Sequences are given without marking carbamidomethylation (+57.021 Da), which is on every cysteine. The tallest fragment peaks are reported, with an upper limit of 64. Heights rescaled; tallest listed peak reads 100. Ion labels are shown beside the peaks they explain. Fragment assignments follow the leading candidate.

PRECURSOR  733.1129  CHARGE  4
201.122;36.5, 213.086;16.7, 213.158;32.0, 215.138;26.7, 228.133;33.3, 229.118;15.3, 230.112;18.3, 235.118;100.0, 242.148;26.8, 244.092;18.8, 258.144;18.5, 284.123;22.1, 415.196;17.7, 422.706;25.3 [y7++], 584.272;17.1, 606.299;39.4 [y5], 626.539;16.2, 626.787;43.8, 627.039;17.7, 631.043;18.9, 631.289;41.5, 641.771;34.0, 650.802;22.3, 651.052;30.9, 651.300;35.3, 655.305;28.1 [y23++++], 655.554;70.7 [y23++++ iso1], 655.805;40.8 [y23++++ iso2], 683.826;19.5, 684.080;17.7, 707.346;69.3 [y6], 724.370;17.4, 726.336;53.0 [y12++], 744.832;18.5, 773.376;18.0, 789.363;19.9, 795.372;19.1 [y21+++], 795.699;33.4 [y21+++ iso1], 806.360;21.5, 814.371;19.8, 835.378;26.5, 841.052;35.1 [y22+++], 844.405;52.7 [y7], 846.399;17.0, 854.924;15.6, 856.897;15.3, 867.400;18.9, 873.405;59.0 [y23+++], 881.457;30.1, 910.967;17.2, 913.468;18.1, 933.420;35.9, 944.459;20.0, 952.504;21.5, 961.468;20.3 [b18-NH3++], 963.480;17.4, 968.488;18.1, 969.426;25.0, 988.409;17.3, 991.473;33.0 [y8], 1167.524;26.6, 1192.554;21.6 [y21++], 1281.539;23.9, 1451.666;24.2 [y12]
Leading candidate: VVLPHTTGSDRISDPESFFHTTGCLR - highly likely, 90%
PTMs: only the fixed ones
Molecular formula: C127H197N37O41S
Error: +1.2 ppm
Backbone bonds with an ion: 8 of 25
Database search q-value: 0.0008
From protein: Plakophilin 1b (PKP1, A0A671YUV4)
Residues the ladder does not order: V1-L3, T6-D14, P15-F18, T22-R26

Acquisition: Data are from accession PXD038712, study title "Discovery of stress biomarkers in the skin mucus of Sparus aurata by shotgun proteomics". Sample: Sparus aurata. Digestion of the proteins employed trypsin. Spectra were acquired on Q Exactive.